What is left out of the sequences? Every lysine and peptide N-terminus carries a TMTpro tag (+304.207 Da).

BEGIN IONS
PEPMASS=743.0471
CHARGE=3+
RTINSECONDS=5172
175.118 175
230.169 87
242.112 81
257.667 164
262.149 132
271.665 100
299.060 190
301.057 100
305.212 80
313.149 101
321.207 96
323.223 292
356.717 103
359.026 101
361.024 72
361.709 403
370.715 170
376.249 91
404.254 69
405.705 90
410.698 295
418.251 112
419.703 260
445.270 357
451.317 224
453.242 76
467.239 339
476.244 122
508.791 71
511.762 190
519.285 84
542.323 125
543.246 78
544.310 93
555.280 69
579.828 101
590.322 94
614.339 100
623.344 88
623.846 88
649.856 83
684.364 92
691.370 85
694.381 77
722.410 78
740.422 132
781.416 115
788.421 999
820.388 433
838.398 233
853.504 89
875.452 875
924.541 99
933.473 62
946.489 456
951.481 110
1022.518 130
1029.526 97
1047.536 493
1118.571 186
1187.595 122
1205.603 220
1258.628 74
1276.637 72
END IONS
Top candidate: AS(ph)PPTLASATASPTATATAR (99%)
Modifications: phosphorylation on S2; Calculated mass: 2226.1218 Da; Precursor error: -1.0 ppm; Intensity explained: 55%; Backbone bonds with an ion: 14 of 19; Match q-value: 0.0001; Observed mass: 2226.119 Da
Peak annotations: {"788.42": "y8", "875.45": "y9", "1047.54": "y11", "946.49": "y10", "820.39": "b5-H2O", "445.27": "b2-H3PO4", "838.40": "b5", "1205.60": "y13", "1118.57": "y12", "175.12": "y1", "740.42": "b5-H3PO4", "1022.52": "b7", "542.32": "b3-H3PO4", "1187.60": "y13-H2O", "951.48": "b6", "924.54": "b7-H3PO4", "1029.53": "y11-H2O", "590.32": "y6", "376.25": "b1", "853.50": "b6-H3PO4", "691.37": "y7", "519.29": "y5", "305.21": "intact tag", "543.25": "b2", "1258.63": "y14-H2O", "1276.64": "y14", "933.47": "b6-H2O"}

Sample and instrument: Recorded for this sample: fraction: 7. Digestion protease: trypsin. MS2 fragmentation method: HCD.